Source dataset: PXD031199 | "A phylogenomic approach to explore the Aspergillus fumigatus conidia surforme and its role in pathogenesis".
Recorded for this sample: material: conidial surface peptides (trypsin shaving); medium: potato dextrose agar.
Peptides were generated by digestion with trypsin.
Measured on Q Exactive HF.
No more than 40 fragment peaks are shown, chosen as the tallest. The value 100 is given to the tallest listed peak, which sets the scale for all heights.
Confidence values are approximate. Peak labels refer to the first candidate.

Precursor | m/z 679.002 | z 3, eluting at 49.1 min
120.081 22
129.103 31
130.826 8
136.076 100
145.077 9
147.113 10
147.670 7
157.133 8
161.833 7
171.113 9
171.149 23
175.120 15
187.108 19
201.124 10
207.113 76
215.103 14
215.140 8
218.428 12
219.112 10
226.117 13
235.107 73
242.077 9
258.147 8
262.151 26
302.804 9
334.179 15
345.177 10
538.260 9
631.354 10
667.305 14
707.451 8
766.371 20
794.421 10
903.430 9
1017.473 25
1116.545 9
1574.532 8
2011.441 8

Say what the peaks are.
- 120.081: Imm-F
- 136.076: Imm-Y
- 171.113: internal GI
- 175.120: y1
- 187.108: internal VD-28
- 207.113: a2
- 215.103: internal VD
- 235.107: b2
- 258.147: internal SGI
- 262.151: y2
- 334.179: b3
- 538.260: y4
- 667.305: y5
- 766.371: y6
- 903.430: y7
- 1017.473: y8
- 1116.545: y9

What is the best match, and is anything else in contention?
AYVVDSGINVNHVEFESR
Est. probability: 99%